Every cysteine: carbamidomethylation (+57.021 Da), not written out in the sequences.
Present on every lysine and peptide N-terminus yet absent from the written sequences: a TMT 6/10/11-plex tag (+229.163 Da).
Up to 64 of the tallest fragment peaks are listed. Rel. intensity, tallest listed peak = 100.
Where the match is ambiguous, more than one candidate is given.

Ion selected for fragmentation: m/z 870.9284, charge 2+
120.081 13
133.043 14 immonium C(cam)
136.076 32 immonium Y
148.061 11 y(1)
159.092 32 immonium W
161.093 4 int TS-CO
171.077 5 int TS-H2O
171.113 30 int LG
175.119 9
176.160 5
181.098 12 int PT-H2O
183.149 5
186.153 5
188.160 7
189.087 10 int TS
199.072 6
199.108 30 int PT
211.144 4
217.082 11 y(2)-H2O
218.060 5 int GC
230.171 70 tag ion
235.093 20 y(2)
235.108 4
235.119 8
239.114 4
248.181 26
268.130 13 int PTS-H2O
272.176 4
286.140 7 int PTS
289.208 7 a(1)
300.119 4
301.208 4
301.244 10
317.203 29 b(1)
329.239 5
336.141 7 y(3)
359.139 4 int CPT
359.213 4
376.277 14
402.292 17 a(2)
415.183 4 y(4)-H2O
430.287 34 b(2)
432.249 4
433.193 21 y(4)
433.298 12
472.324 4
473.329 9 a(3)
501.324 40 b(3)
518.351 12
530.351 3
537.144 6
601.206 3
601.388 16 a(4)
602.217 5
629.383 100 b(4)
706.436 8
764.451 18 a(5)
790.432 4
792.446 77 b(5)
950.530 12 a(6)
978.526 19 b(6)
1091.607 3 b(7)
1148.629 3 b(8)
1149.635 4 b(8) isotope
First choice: SIAQYWLGCPTSE
Estimated confidence: very high
Other candidates: nothing close
Modifications: only the fixed ones; Elemental formula: C75[13C]4H118N17[15N]O24S; Monoisotopic mass: 1739.8392 Da; Bonds covered: 12 of 12; Measured neutral mass: 1739.842 Da; Termini: one end was not made by the enzyme; Order not fixed by the main ion series: none

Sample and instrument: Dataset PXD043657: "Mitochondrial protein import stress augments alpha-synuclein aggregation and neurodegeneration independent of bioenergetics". Sample: Mus musculus. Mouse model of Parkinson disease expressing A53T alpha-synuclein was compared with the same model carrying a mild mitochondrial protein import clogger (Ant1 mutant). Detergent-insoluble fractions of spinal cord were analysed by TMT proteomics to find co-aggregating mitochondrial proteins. Cleaved with trypsin. Instrument | Orbitrap Fusion Lumos.